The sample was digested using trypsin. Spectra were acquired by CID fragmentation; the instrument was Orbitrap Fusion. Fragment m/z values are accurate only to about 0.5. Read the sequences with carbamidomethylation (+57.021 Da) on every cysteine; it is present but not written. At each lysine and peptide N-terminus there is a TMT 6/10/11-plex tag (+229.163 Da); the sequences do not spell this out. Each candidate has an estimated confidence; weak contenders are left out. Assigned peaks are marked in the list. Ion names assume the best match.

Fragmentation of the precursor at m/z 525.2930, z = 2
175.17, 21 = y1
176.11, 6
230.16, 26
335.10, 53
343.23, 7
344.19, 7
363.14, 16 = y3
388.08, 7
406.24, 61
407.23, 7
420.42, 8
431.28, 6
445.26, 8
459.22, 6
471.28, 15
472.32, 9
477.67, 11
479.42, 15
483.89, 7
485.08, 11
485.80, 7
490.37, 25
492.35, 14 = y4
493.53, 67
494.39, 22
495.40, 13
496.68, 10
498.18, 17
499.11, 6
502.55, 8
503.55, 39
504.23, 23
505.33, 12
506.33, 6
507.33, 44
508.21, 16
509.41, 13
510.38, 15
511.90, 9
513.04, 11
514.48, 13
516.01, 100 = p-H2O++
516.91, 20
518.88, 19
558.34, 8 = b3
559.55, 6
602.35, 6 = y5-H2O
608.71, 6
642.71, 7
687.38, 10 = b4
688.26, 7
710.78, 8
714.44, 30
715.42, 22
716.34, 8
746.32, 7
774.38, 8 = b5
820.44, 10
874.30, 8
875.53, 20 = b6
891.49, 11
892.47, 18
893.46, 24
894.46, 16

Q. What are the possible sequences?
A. {"SLQESTR": "85%"}

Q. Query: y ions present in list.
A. y1, y3 and y4.

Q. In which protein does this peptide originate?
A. Breast cancer type 1 susceptibility protein (BRCA1, P38398), residues 72 to 78.